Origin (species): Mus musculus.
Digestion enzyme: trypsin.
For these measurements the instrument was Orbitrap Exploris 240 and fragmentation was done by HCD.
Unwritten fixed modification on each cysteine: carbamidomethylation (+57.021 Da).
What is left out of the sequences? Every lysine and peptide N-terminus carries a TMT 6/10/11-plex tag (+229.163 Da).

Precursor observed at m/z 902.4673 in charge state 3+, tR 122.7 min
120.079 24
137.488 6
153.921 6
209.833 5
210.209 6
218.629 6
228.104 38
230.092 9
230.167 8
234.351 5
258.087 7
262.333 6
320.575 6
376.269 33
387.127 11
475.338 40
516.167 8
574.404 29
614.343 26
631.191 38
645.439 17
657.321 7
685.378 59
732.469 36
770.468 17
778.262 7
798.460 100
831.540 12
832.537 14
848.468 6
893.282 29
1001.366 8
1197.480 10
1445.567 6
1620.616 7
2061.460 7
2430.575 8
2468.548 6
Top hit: GPVMALPCEEDFDALVSAVVK
Estimated probability: 0.90
Modified residues: only the fixed ones; Precursor error: -15.5 ppm; Intensity explained: 71%; Bonds covered: 9 of 20; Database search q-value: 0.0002; From protein: DNA-binding protein SMUBP-2 (Ighmbp2, P40694); Species: Mus musculus
Ions assigned:
120.079: immonium F
230.092: internal PC-CO
230.167: whole tag
258.087: internal PC
376.269: y1
387.127: internal PCE
475.338: y2
516.167: internal PCEE
574.404: y3
614.343: b4
631.191: internal PCEED
645.439: y4
685.378: b5
732.469: y5
770.468: a6
778.262: internal PCEEDF
798.460: b6
831.540: y6